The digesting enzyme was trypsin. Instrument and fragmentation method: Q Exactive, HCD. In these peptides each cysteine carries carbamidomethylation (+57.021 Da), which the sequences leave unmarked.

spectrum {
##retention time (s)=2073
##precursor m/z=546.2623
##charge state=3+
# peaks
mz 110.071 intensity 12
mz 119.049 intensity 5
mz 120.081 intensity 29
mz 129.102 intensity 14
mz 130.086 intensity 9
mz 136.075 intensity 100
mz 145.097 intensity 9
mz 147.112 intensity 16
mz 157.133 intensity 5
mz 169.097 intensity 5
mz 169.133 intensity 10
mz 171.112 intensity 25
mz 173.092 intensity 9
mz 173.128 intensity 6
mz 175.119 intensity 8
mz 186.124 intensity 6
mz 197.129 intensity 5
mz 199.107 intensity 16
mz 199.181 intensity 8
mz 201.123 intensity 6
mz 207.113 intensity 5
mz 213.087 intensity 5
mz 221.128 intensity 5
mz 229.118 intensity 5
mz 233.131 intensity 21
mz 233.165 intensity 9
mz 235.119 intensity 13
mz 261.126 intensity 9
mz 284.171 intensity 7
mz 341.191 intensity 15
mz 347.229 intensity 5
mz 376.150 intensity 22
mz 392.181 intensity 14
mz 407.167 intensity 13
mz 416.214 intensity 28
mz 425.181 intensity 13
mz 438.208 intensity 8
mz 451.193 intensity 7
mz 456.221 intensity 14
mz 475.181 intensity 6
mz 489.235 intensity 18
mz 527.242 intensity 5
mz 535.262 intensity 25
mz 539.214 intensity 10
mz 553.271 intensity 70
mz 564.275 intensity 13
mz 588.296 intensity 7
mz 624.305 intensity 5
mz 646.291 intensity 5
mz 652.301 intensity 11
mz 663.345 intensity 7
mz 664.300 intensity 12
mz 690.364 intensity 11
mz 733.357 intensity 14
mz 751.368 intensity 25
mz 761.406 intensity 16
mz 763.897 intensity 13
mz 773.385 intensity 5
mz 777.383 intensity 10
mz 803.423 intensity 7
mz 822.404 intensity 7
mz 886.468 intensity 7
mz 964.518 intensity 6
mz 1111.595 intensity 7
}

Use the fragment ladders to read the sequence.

The neutral mass calculated from the precursor m/z 546.2623 and charge 3+ is 1635.765 Da.

y ions read from the C-terminal end; the starting point is water plus a proton (19.018):
y1 147.112: +128.094 = K
y2 284.171: +137.059 = H
y3 341.191: +57.020 = G
y4 456.221: +115.030 = tentatively D
y5 553.271: +97.050 = P
y7 751.368: +198.097 = a gap consistent with P + T
y8 822.404: +71.036 = A
The gap from the last y ion to the whole peptide (MH+) is 814.37, which corresponds to a stretch that the mass alone does not identify

b ladder, read from the N-terminal end, beginning with a proton (1.007):
b2 261.126: +260.119 = a gap consistent with L/I + M(+15.99), or P + Y
b3 376.150: +115.024 = D
b4 489.235: +113.085 = L/I
b5 652.301: +163.066 = Y

Across the two ladders, b 652.301 to the complement of y 822.404: 163.07 = Y

From these steps alone: [260.119]DLYYA[198.097]P[115.030]GHK. Each L may be isoleucine.

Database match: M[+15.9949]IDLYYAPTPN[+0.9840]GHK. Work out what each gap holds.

260.119 Da is M[+15.9949]I, whose residues add up to 260.119.
198.097 Da is PT, whose residues add up to 198.100.
115.030 Da is N[+0.9840], whose residues add up to 115.027.
Total: 1635.760 Da calculated, 1635.765 Da from the precursor.

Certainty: 98%
Explained peaks:
136.075  Imm-Y
553.271  y(5)
751.368  y(7)
171.112  int PT-CO
376.150  b(3)
233.131  a(2)
489.235  b(4)
199.107  int PT
147.112  y(1)
341.191  y(3)
129.102  y(1)-H2O
733.357  y(7)-H2O
456.221  y(4)
392.181  int DLY
407.167  int PN[+0.9840]GH
110.071  Imm-H
652.301  b(5)
130.086  y(1)-NH3
261.126  b(2)
438.208  y(4)-H2O
822.404  y(8)
284.171  y(2)
201.123  int ID-CO
169.097  int AP
197.129  b(2)-CH4SO
229.118  int ID
213.087  int PN[+0.9840]
624.305  a(5)